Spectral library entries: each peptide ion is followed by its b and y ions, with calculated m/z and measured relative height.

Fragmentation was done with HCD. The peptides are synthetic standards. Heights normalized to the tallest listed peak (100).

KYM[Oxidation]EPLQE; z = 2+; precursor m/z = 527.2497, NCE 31
148.060	53	y1
276.119	22	y2
284.625	8	b4^2
292.166	4	b2
333.152	17	b5^2
389.203	3	y3
389.694	2	b6^2
439.201	12	b3
486.256	10	y4
568.244	100	b4
665.296	50	b5
778.380	97	b6
906.439	17	b7

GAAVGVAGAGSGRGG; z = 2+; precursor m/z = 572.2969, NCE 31
129.066	8	b2
200.103	66	b3
289.162	1	y3
299.171	19	b4
345.170	3	y9^2
346.183	6	y4
356.193	31	b5
394.704	1	y10^2
423.215	1	y11^2
433.215	6	y5
455.261	15	b6
472.749	6	y12^2
490.237	28	y6
526.298	6	b7
561.274	15	y7
583.320	2	b8
618.295	85	y8
654.357	1	b9
689.333	100	y9
788.401	20	y10
845.422	91	y11
944.491	7	y12
1015.528	1	y13

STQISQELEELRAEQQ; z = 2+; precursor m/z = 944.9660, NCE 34
147.076	100	y1
189.087	10	b2
275.135	11	y2
317.146	57	b3
631.316	34	y5
744.400	33	y6
873.442	27	y7
1002.485	42	y8
1115.569	49	y9
1244.612	36	y10
1372.670	31	y11
1414.717	9	b12
1459.702	91	y12
1572.786	19	y13
1614.797	8	b14

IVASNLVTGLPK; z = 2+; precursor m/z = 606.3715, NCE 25
213.160	51	b2
244.166	19	y2
284.197	10	b3
357.250	2	y3
371.229	3	b4
414.271	5	y4
485.272	4	b5
500.295	4	y10^2
515.319	10	y5
549.830	4	y11^2
598.356	4	b6
614.387	17	y6
697.424	1	b7
727.471	7	y7
841.514	10	y8
855.493	2	b9
928.546	23	y9
968.578	3	b10
999.583	100	y10
1098.652	7	y11

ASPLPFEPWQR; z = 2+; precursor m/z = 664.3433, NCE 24
159.076	2	b2
175.119	2	y1
256.129	10	b3
369.213	22	b4
466.266	1	b5
480.240	57	y7^2
536.782	2	y8^2
585.309	56	y9^2
586.310	11	y4
628.825	4	y10^2
715.352	4	y5
742.377	3	b7
862.421	4	y6
959.473	100	y7
1072.557	3	y8
1169.610	3	y9

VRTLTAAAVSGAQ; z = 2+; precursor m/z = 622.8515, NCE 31
147.076	100	y1
218.114	29	y2
275.135	12	y3
357.224	8	b3
362.167	26	y4
392.737	16	b8^2
442.272	5	b9^2
461.235	6	y5
470.309	2	b4
485.788	3	b10^2
514.298	2	b11^2
532.273	2	y6
571.356	3	b5
642.393	7	b6
713.430	17	b7
784.468	51	b8
883.536	40	b9
970.568	20	b10
1027.589	24	b11
1098.627	38	b12